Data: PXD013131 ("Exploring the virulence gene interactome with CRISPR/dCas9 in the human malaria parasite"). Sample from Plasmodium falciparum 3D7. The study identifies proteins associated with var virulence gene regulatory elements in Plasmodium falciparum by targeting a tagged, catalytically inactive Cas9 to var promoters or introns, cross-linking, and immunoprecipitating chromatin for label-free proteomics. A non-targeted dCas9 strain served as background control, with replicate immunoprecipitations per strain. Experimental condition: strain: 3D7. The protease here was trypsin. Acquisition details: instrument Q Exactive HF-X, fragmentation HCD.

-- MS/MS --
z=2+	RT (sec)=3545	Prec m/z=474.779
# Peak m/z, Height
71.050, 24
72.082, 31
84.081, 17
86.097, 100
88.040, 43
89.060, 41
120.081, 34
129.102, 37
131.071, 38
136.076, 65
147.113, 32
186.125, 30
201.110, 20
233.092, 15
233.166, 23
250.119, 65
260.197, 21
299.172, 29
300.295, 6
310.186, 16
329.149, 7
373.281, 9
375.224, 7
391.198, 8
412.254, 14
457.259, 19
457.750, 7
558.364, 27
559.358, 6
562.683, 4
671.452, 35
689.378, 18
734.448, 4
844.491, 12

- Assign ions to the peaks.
  m/z 147.113: y1 +K
m/z 260.197: y2 +L
m/z 373.281: y3 +L
m/z 558.364: y5 +NA
m/z 671.452: y6 +L
m/z 391.198: b3 +NYL
m/z 129.102: y1-H2O
m/z 250.119: a2
m/z 299.172: internal-LNA
m/z 412.254: internal-LNAL
m/z 84.081: immonium K-NH3
m/z 86.097: immonium L/I
m/z 136.076: immonium Y

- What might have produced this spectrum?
  - NYLNALLK, 0.98

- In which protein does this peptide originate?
  Mitochondrial fission 1 protein (PF3D7_1325600, Q8IE63), residues 87 to 94.

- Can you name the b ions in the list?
  b3.

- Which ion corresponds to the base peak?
  The ion immonium L/I gives the peak at m/z 86.097; it corresponds to the immonium ion of leucine or isoleucine.